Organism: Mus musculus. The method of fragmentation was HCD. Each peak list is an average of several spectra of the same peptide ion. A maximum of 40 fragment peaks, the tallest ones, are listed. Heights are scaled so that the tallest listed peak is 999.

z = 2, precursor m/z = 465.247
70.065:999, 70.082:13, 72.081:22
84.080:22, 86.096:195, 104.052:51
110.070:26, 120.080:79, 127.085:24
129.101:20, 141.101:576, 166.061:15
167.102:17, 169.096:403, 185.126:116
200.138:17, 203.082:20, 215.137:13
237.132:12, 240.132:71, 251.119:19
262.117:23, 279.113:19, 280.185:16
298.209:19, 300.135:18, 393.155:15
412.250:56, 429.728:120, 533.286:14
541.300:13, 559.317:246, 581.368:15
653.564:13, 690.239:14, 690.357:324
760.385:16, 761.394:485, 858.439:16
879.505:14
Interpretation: APAMNNLAK
Confidence: 99%
Monoisotopic mass: 928.4800 Da
Matched intensity: 88%
Backbone bonds with an ion: 4 of 8
Protein: Polycystin-1-like protein 3 (Pkd1l3, Q2EG98)
Location: 1636-1644
What each peak is: 70.065 immonium P, 141.101 a2, 761.394 y7, 169.096 b2, 690.357 y6, 559.317 y5, 86.096 immonium L/I, 429.728 y8++, 185.126 int LA, 240.132 b3, 104.052 immonium M, 84.080 immonium K-NH3, 129.101 y1-H2O, 203.082 int AM, 300.135 int PAM, 200.138 y2-H2O, 858.439 y8